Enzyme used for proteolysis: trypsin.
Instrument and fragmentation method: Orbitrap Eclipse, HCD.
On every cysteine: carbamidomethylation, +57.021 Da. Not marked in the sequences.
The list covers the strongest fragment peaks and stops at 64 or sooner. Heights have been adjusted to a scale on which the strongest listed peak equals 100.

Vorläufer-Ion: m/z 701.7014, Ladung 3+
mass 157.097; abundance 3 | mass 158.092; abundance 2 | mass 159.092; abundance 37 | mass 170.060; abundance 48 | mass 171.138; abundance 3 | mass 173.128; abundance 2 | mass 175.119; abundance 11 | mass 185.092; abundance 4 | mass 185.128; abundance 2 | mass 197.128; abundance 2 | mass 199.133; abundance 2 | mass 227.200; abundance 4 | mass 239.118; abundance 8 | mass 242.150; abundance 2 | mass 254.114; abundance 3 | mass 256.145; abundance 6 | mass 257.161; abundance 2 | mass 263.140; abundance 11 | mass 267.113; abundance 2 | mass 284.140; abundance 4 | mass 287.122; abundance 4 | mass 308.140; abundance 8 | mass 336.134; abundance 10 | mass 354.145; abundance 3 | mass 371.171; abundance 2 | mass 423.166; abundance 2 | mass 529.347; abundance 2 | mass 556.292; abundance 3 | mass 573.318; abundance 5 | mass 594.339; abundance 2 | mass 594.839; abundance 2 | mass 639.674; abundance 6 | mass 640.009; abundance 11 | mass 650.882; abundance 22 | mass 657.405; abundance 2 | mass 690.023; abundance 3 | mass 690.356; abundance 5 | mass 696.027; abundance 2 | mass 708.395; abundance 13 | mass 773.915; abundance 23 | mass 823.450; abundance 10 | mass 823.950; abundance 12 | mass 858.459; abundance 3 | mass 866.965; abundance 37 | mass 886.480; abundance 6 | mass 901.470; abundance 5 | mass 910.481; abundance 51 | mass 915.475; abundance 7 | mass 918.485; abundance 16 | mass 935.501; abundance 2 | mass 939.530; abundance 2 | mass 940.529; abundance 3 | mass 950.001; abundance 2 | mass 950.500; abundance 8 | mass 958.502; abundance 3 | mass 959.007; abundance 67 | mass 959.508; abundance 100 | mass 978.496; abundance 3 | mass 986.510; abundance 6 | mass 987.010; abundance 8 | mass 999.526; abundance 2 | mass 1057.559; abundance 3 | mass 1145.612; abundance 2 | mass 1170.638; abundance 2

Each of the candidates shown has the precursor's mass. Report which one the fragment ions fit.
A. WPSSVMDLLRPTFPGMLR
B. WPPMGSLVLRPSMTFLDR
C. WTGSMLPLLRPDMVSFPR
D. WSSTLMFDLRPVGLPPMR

A - WPSSVMDLLRPTFPGMLR.

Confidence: 0.99
Identified fragments: 959.508 = y17²⁺ isotope | 959.007 = y17²⁺ | 910.481 = y16²⁺ | 866.965 = y15²⁺ | 159.092 = imm W | 773.915 = y13²⁺ | 650.882 = y11²⁺ | 918.485 = y8 | 708.395 = y12²⁺ | 823.950 = y14²⁺ isotope | 640.009 = y17³⁺ isotope | 175.119 = y1 | 823.450 = y14²⁺ | 950.500 = y17-NH3²⁺ | 256.145 = a2 | 639.674 = y17³⁺ | 573.318 = y5 | 185.092 = int. PS | 284.140 = b2 | 556.292 = y5-NH3 | 157.097 = int. PS-CO | 1057.559 = y9-NH3 | 858.459 = y15-NH3²⁺ | 696.027 = prec-NH3³⁺ | 1170.638 = y10-NH3 | 594.839 = y10²⁺ isotope | 371.171 = b3 | 594.339 = y10²⁺ | 158.092 = y1-NH3 | 950.001 = y17-H2O²⁺